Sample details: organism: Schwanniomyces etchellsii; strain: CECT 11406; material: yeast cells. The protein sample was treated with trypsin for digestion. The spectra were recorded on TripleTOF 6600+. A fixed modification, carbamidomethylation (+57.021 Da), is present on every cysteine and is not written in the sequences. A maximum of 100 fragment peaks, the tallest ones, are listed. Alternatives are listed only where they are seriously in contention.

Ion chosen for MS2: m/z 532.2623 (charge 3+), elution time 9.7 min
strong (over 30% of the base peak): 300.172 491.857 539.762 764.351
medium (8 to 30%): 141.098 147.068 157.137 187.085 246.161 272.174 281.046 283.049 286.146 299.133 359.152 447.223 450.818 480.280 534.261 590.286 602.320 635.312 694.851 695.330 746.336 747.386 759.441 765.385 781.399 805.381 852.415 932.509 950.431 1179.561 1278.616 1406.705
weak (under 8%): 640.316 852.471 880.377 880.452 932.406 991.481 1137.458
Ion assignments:
| m/z | ion |
|---|---|
| 781.399 | y6 |
| 852.415 | y7 +A |
| 539.762 | y9(2+) +PE |
| 1179.561 | y10 +T |
| 590.286 | y10(2+) |
| 1278.616 | y11 +V |
| 1406.705 | y12 +Q |
| 764.351 | y6-NH3 |
| 694.851 | y12-H2O(2+) |
| 695.330 | y12-NH3(2+) |
| 299.133 | b3-H2O |
Potential peptides: {"TSQVTPEAYEKDAR": "90%"}
Modified residues: none
Calculated monoisotopic mass: 1593.7635 Da
Mass error: +1.0 ppm
Share of listed intensity explained: 38%
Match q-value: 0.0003
Observed mass: 1593.765 Da